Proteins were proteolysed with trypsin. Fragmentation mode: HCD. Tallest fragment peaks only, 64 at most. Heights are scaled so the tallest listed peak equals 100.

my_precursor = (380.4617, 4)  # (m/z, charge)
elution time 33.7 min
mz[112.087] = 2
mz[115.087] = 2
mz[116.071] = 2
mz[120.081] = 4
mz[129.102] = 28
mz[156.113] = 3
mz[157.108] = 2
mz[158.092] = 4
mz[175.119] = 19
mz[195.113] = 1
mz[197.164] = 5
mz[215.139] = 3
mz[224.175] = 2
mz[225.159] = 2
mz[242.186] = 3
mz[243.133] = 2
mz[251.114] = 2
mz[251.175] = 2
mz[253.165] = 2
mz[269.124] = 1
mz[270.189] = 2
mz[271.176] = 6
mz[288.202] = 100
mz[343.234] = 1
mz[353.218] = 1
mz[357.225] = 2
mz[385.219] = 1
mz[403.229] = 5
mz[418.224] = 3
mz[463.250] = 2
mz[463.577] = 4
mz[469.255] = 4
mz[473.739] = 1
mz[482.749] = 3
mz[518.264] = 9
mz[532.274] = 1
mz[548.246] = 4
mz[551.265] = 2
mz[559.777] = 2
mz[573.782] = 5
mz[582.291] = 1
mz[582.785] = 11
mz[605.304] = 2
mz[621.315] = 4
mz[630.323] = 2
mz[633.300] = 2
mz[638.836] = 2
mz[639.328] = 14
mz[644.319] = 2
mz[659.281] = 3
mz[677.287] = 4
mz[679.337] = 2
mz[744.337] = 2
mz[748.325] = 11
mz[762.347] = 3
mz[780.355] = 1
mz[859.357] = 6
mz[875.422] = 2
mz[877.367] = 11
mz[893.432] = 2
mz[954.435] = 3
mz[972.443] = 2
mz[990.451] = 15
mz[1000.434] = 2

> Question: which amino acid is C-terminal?
Arginine (R).

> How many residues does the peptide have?
A total of 12 residues.

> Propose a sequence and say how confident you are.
{"IKLEAERFEN[Deamidated]LR": "near certain"}

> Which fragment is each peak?
288.202	y2
175.119	y1
639.328	y10^2
582.785	y9^2
518.264	y8^2
271.176	y2-NH3
403.229	y3
573.782	y9-H2O^2
120.081	immonium F
548.246	internal RFEN[Deamidated]
158.092	y1-NH3
469.255	y11^3
418.224	y6^2
482.749	y7^2
242.186	b2
215.139	internal LE-CO
225.159	b2-NH3
243.133	internal LE
224.175	b2-H2O
112.087	immonium R-NH3
630.323	y10-H2O^2
679.337	y5
157.108	y1-H2O
473.739	y7-H2O^2
385.219	y3-H2O
532.274	y4

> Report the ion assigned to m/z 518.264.
m/z 518.264 corresponds to y8^2, i.e. the last 8 residues (AERFENLR), charge 2+.